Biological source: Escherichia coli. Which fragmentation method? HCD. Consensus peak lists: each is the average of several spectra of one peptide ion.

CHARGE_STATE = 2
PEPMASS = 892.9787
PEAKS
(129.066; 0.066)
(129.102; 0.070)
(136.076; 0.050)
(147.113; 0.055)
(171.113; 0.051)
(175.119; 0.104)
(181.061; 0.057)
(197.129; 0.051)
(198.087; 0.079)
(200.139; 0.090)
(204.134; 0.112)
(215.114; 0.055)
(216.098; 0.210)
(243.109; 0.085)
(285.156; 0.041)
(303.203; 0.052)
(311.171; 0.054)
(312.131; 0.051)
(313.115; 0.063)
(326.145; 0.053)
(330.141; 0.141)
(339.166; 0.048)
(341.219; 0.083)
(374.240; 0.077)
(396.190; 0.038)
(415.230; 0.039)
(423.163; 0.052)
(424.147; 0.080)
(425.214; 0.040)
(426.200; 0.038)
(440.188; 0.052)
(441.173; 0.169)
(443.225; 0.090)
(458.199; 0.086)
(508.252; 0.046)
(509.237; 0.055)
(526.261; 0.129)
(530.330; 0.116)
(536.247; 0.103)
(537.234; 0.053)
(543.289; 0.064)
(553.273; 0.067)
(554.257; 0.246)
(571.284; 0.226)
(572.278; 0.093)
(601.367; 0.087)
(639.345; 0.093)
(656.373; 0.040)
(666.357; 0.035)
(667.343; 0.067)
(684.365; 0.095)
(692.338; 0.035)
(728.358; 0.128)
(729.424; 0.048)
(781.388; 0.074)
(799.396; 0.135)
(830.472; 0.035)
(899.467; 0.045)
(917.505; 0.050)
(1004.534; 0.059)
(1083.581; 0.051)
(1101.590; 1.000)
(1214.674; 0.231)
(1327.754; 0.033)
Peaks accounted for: 147.11 [y1], 204.13 [y2], 303.20 [y3], 374.24 [y4], 530.33 [y5], 601.37 [y6], 729.42 [y8], 830.47 [y9], 917.51 [y10], 1004.53 [y11], 1101.59 [y12], 1214.67 [y13], 1327.75 [y14], 129.07 [b2], 216.10 [b3], 458.20 [b5], 571.28 [b6], 684.37 [b7], 129.10 [y1-H2O], 1083.58 [y12-H2O], 198.09 [b3-H2O], 326.15 [b4-H2O], 440.19 [b5-H2O], 441.17 [b5-NH3], 553.27 [b6-H2O], 554.26 [b6-NH3], 666.36 [b7-H2O], 667.34 [b7-NH3], 543.29 [a6], 656.37 [a7], 171.11 [internal AV], 215.11 [internal QN-CO], 243.11 [internal QN], 312.13 [internal SQN-H2O], 330.14 [internal SQN], 341.22 [internal NII], 443.23 [internal SQNI], 572.28 [b6 M+1]
Peptide candidates:
  GASQNIIPSSTGAAK[Formyl]AVGK - 98%
Elemental formula: C75H129N23O27
Taxon: Escherichia coli